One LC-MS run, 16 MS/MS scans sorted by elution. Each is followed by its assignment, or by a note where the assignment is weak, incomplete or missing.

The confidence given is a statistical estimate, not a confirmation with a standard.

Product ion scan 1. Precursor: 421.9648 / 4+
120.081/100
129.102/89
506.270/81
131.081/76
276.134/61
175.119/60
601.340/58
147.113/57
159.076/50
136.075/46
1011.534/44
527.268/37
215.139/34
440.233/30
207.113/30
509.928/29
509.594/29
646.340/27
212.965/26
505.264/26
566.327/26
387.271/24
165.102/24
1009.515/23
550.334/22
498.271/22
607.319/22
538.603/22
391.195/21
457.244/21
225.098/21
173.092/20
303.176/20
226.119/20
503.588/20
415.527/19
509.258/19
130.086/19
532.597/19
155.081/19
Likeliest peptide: ASGTNDKP(ox)GGPHYVLR
Estimated confidence: less likely, 30%
Alternative assignments: none
Interpreted peaks:
a_2: 131.081
imm. Y: 136.075
b_2: 159.076
y_1: 175.119
y_3: 387.271
y_9++: 506.270
y_14+++: 509.594
y_14+++ iso1: 509.928
y_15+++: 538.603
y_4: 550.334
y_9: 1011.534

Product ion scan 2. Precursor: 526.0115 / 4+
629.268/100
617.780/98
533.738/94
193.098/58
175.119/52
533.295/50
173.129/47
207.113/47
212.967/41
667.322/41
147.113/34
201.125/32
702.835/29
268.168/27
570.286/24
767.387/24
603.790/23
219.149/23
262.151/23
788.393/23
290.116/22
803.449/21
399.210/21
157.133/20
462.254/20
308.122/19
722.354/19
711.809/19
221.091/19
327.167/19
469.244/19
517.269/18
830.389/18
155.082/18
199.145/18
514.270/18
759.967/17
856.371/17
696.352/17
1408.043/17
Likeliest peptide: GPYREDHPNPAVAYASEVK as its M+1 isotope
Estimated confidence: almost certain, 99%
Alternative assignments: none
Modifications: none
Elemental formula: C93H138N26O30
Backbone bonds with an ion: 9 of 18
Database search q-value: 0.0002
Organism: Bos taurus
Interpreted peaks:
y_1: 147.113
b_2: 155.082
y_4: 462.254
y_9++: 469.244
y_5: 533.295
b_9++: 533.738
b_11++: 617.780
b_12++: 667.322
y_6: 696.352
b_13++: 702.835
y_7: 767.387

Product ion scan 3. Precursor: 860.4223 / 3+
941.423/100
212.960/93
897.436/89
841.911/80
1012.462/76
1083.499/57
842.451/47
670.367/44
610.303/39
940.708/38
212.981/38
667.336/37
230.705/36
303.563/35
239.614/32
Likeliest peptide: IRGPEESQPPQLYAAGEGEEPAPR as its M+1 isotope
Estimated confidence: about even, 60%
Alternative assignments: none
Interpreted peaks:
b_11++: 610.303
b_8: 897.436
y_9: 941.423
y_10: 1012.462
y_11: 1083.499

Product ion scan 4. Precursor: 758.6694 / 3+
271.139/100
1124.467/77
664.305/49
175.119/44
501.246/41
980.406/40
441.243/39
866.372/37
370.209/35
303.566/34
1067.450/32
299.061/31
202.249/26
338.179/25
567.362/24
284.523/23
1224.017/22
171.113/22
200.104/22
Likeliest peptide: AAQVAVANYNM(ox)GSNSDYYYR as its M+1 isotope
Estimated confidence: highly likely, 95%
Alternative assignments: none
Modifications: oxidation on M11
Elemental formula: C98H141N27O34S
Backbone bonds with an ion: 11 of 19
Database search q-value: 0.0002
Organism: Bos taurus
Interpreted peaks:
int. VA: 171.113
y_1: 175.119
int. AQ: 200.104
b_3: 271.139
y_2: 338.179
b_4: 370.209
b_5: 441.243
y_3: 501.246
y_4: 664.305
y_6: 866.372
y_7: 980.406
y_8: 1067.450
y_9: 1124.467

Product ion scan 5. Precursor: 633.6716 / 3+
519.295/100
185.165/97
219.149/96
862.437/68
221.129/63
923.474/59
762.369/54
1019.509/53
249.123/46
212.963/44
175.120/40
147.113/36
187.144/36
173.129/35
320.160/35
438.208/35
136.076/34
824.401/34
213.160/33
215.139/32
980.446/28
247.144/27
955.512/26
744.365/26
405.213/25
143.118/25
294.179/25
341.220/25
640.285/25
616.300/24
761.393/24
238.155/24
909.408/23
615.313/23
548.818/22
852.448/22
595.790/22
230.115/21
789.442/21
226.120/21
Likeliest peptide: VLGATHAMAALTQNPQFK as its M+1 isotope
Estimated confidence: almost certain, 99%
Alternative assignments: none
Modifications: none
Elemental formula: C84H136N24O24S
Backbone bonds with an ion: 9 of 17
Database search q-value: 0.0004
Organism: Bos taurus
Interpreted peaks:
y_1: 147.113
a_2: 185.165
b_2: 213.160
int. GAT: 230.115
y_2: 294.179
b_4: 341.220
y_3-NH3: 405.213
y_4: 519.295
y_5-NH3: 616.300
y_6-NH3: 744.365
y_6: 761.393
b_9: 852.448
y_7: 862.437
b_10: 923.474

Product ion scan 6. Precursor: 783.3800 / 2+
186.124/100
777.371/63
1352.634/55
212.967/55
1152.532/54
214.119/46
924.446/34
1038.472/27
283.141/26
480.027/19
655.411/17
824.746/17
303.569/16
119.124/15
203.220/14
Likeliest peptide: NVSLNNFSADQ(deam)VTR
Estimated confidence: more likely than not, 80%
Alternative assignments: none
Interpreted peaks:
a_2: 186.124
b_2: 214.119
b_3-H2O: 283.141
y_7: 777.371
y_8: 924.446
y_9: 1038.472
y_10: 1152.532
y_12: 1352.634

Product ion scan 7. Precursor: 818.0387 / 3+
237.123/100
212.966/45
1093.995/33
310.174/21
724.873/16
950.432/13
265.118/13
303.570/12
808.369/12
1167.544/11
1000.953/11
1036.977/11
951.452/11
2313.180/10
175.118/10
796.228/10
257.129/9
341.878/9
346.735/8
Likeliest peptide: TYDATTHFETTC(pam)DDIKDIYK as its M+1 isotope
Estimated confidence: about even, 60%
Alternative assignments: none
Interpreted peaks:
a_2: 237.123
b_2: 265.118
y_2: 310.174
y_15++: 950.432
y_16++: 1000.953
y_18++: 1093.995

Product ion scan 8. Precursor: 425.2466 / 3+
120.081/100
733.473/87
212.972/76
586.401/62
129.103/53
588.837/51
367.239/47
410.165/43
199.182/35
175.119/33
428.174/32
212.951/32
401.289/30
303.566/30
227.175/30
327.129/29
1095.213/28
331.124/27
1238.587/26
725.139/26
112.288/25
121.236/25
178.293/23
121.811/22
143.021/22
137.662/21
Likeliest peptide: PGGDTIFGKIIR
Estimated confidence: almost certain, 99%
Alternative assignments: none
Modifications: none
Elemental formula: C58H96N16O16
Backbone bonds with an ion: 7 of 11
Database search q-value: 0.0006
Interpreted peaks:
imm. F: 120.081
y_1: 175.119
int. II-CO: 199.182
int. II: 227.175
b_4: 327.129
int. GGDT: 331.124
y_6++: 367.239
y_3: 401.289
b_5-H2O: 410.165
b_5: 428.174
y_5: 586.401
y_11++: 588.837
y_6: 733.473

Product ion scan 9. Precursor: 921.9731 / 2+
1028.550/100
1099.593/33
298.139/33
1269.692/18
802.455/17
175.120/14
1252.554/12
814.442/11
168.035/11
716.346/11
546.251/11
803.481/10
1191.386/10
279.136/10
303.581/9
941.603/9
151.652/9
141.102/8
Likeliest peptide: PAEFEGLAPEPGVQVFR
Estimated confidence: highly likely, 90%
Alternative assignments: none
Modifications: none
Elemental formula: C85H127N21O25
Backbone bonds with an ion: 6 of 16
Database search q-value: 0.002
Organism: Bos taurus
Interpreted peaks:
a_2: 141.102
y_1: 175.120
b_3: 298.139
y_7: 802.455
y_9: 1028.550
y_10: 1099.593
y_12: 1269.692

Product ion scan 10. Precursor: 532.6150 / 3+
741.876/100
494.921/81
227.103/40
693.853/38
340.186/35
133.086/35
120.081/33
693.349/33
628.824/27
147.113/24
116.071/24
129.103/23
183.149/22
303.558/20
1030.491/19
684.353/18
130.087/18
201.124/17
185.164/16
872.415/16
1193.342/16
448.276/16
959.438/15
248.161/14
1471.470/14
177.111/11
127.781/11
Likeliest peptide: IPELLASGMVDSLTK with a sodium ion in place of a proton (+21.982 Da); the site is not settled
Estimated confidence: highly likely, 90%
Alternative assignments: none
Organism: Bos taurus
Interpreted peaks:
y_2-NH3++: 116.071
y_1-H2O: 129.103
y_1-NH3: 130.087
y_1: 147.113
a_2: 183.149
int. SL: 201.124
int. PE: 227.103
y_2: 248.161
b_3: 340.186
y_4: 448.276
y_14+++: 494.921
y_12++: 628.824
y_6: 684.353
y_13++: 693.349
y_13++ iso1: 693.853
y_14++: 741.876
y_8: 872.415
y_9: 959.438
y_10: 1030.491

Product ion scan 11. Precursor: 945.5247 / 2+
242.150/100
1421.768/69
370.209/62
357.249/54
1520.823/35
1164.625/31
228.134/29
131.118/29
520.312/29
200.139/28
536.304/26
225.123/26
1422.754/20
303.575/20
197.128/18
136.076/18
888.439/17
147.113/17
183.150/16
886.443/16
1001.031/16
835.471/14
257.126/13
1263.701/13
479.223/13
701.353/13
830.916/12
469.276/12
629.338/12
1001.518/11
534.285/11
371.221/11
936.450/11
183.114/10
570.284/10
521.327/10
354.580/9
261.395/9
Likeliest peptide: LQQVGTVSELW(ox)IYPIK
Estimated confidence: more likely than not, 70%
Alternative assignments: none
Interpreted peaks:
imm. Y: 136.076
y_1: 147.113
int. QV-CO: 200.139
b_2-NH3: 225.123
int. QV: 228.134
b_2: 242.150
int. QQ: 257.126
y_3: 357.249
b_3: 370.209
b_4: 469.276
y_4: 520.312
y_6: 835.471
y_9: 1164.625
y_10: 1263.701
y_12: 1421.768
y_13: 1520.823

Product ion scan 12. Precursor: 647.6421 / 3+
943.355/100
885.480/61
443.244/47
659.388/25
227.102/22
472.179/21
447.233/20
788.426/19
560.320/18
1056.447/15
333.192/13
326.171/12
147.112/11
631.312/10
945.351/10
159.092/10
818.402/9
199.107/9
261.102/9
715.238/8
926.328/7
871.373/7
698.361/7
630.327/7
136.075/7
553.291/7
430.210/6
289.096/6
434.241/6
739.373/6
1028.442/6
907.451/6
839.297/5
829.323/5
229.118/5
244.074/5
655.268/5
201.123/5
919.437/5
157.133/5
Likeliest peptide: NC(pam)QEFLDLPEVINWK with a sodium ion in place of a proton (+21.982 Da); the site is not settled
Estimated confidence: highly likely, 90%
Alternative assignments: none
Interpreted peaks:
y_1: 147.112
imm. W: 159.092
int. PE-CO: 199.107
int. LD-CO: 201.123
int. PE: 227.102
int. LD: 229.118
a_2: 261.102
b_2: 289.096
int. DLP: 326.171
y_2: 333.192
y_3-NH3: 430.210
y_7-H2O++: 434.241
y_7++: 443.244
y_3: 447.233
y_4: 560.320
y_5: 659.388
b_5: 715.238
int. PEVINW: 739.373
y_6: 788.426
y_13-NH3++: 818.402
y_7: 885.480
b_7-NH3: 926.328
b_7: 943.355
a_8: 1028.442
b_8: 1056.447

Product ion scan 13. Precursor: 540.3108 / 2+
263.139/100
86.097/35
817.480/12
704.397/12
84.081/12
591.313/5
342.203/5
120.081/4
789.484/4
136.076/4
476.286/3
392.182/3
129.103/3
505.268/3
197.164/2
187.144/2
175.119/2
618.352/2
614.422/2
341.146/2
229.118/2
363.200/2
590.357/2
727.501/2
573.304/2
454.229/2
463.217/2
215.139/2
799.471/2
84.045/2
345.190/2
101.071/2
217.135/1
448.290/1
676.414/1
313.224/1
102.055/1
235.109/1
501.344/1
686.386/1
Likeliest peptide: KAYLDLLPF
Estimated confidence: almost certain, 99%
Alternative assignments: none
Modifications: none
Elemental formula: C54H82N10O13
Backbone bonds with an ion: 5 of 8
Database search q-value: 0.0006
Organism: Bos taurus
Interpreted peaks:
imm. K-NH3: 84.081
imm. L/I: 86.097
imm. F: 120.081
imm. Y: 136.076
int. LD: 229.118
int. AY: 235.109
y_2: 263.139
int. LDL: 342.203
b_3-H2O: 345.190
b_3: 363.200
int. YLD: 392.182
a_4: 448.290
int. AYLD: 463.217
b_4: 476.286
int. YLDL: 505.268
b_5-H2O: 573.304
b_5: 591.313
b_6-H2O: 686.386
b_6: 704.397
a_7: 789.484
b_7-H2O: 799.471
b_7: 817.480

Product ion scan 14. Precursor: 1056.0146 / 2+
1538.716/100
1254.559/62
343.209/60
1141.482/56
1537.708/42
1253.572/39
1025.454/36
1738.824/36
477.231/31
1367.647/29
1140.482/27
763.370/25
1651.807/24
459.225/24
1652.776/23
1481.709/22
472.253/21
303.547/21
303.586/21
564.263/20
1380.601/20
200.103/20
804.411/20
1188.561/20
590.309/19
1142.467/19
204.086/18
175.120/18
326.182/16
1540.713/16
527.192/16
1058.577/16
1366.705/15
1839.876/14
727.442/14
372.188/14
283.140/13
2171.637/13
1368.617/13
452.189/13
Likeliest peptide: AGAATSLGN(deam)LLDMMYQEPAR as its M+1 isotope
Estimated confidence: more likely than not, 65%
Alternative assignments: AGAATSLGNLLDMMYQEPAR as its M+2 isotope (less likely, 20%)
Organism: Bos taurus
Interpreted peaks for the first candidate:
y_1: 175.120
b_3: 200.103
y_3-NH3: 326.182
y_3: 343.209
b_5: 372.188
b_6: 459.225
y_4: 472.253
y_6: 763.370
y_8: 1025.454
y_9: 1140.482
y_9 iso1: 1141.482
y_10: 1253.572
y_13: 1538.716
y_14: 1651.807
y_15: 1738.824
y_16: 1839.876

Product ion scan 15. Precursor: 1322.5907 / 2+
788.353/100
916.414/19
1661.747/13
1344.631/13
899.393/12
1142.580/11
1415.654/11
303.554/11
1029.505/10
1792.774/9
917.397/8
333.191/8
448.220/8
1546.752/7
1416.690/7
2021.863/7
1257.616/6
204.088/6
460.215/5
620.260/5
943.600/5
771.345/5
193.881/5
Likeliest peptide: MFSSGIDLMDMASDLLQPAGDDSAR as its M+1 isotope
Estimated confidence: almost certain, 99%
Alternative assignments: none
Modifications: none
Elemental formula: C109H175N29O41S3
Backbone bonds with an ion: 12 of 24
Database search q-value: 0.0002
Organism: Bos taurus
Interpreted peaks:
y_3: 333.191
y_4: 448.220
y_6: 620.260
y_8: 788.353
y_9-NH3: 899.393
y_9: 916.414
y_10: 1029.505
y_11: 1142.580
y_12: 1257.616
y_13: 1344.631
y_14: 1415.654
y_16: 1661.747
y_17: 1792.774

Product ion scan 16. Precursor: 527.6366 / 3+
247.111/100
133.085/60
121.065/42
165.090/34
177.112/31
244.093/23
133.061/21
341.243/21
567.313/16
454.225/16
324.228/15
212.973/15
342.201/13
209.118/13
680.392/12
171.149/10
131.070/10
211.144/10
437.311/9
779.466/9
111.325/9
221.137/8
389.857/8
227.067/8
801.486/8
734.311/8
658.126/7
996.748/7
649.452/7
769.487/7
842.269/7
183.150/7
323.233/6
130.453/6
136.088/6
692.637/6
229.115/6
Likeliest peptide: DQPIILVLLDITPM
Estimated confidence: highly likely, 90%
Alternative assignments: none
Modifications: none
Elemental formula: C73H125N15O21S
Backbone bonds with an ion: 6 of 13
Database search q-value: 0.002
Organism: Bos taurus
Interpreted peaks:
b_2-NH3: 227.067
b_2: 244.093
y_2: 247.111
int. PII: 324.228
int. LLD: 342.201
int. PIIL: 437.311
b_4: 454.225
b_5: 567.313
b_6: 680.392
b_7: 779.466

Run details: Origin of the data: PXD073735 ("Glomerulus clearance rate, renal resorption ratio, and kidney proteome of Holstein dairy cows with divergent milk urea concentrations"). Sample source (organism): Bos taurus. Recorded for this sample: strain: German Holstein; material: kidney cortex and medulla; medium: total mixed ration, 15% crude protein. The protease here was trypsin. MS instrument: Q Exactive HF.